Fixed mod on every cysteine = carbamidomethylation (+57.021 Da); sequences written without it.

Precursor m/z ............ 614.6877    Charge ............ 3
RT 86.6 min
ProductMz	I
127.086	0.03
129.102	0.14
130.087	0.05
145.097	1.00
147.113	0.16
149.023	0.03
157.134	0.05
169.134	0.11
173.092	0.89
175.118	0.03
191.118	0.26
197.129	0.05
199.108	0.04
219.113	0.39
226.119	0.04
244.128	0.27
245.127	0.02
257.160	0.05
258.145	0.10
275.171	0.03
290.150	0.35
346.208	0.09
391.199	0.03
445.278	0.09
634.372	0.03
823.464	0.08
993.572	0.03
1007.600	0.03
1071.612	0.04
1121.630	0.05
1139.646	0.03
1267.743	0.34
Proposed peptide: TAAFALPVLERLDVAQK
ID confidence: 99%
Mods: none; Formula: C84H140N22O24; Matched intensity: 91%; Bond coverage: 9 of 16; Stretches of unproven order: T1-A2, A5-L6, P7-V8, L9-D13
Matched peaks: 129.102 y1-H2O; 130.087 y1-NH3; 145.097 a2; 147.113 y1; 169.134 int PV-CO; 173.092 b2; 191.118 int AF-CO; 197.129 int PV; 219.113 int AF; 226.119 b3-H2O; 244.128 b3; 257.160 y2-H2O; 258.145 y2-NH3; 275.171 y2; 290.150 int AAF; 346.208 y3; 391.199 b4; 445.278 y4; 634.372 y11++; 1071.612 y9; 1267.743 y11

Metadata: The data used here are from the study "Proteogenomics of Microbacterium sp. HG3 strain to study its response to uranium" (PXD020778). Sampled organism(s): Microbacterium sp. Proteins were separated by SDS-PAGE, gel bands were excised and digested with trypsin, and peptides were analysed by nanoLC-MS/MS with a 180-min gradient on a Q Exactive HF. The proteins underwent trypsin digestion. Measurements were performed with Q Exactive HF as the instrument.